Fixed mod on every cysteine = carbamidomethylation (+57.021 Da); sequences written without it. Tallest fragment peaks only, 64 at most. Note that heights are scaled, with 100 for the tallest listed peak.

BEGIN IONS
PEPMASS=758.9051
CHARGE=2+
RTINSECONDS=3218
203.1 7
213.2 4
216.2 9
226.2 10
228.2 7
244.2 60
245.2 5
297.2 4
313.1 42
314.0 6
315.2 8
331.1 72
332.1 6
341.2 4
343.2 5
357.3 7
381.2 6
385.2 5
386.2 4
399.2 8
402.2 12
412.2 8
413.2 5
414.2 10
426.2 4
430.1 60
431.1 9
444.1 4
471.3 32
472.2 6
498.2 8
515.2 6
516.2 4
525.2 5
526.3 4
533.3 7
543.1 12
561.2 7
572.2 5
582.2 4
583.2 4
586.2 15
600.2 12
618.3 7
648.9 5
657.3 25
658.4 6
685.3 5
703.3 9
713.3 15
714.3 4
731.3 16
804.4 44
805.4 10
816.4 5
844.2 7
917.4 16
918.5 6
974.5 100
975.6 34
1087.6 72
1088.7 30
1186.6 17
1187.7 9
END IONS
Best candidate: DSQVLGLFADGGLPK - high
Modified residues: none
Elemental formula: C68H109N17O22
Precursor mass error: +1.5 ppm
Matched intensity: 82%
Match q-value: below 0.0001
Protein's organism: Bacillus subtilis
Precursor neutral mass: 1515.796 Da
Order taken from the database: D1-S2, P14-K15
Ions assigned:
- y2, 244.2
- y3, 357.3
- y4, 414.2
- y5, 471.3
- y6, 586.2
- y7, 657.3
- y8, 804.4
- y9, 917.4
- y10, 974.5
- y11, 1087.6
- y12, 1186.6
- b2, 203.1
- b3, 331.1
- b4, 430.1
- b5, 543.1
- b6, 600.2
- b7, 713.3
- y2-H2O, 226.2
- b3-H2O, 313.1
- b4-H2O, 412.2
- b5-H2O, 525.2
- b6-H2O, 582.2
- b6-NH3, 583.2
- a4, 402.2
- a5, 515.2
- a6, 572.2
- a7, 685.3
- b4 isotope, 431.1
- y5 isotope, 472.2
- y7 isotope, 658.4
- b7 isotope, 714.3
- y8 isotope, 805.4
- y9 isotope, 918.5
- y10 isotope, 975.6
- y11 isotope, 1088.7
- y12 isotope, 1187.7

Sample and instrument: The sample under study is from Bacillus subtilis subsp. subtilis NCIB 3610 = ATCC 6051 = DSM 10. The sample: strain: NCIB 3610; material: pellicle biofilm cells; time: 32 h. The peptides come from proteins digested with trypsin. Peptide fragmentation: HCD. MS2 resolution: low (0.5 m/z tolerance).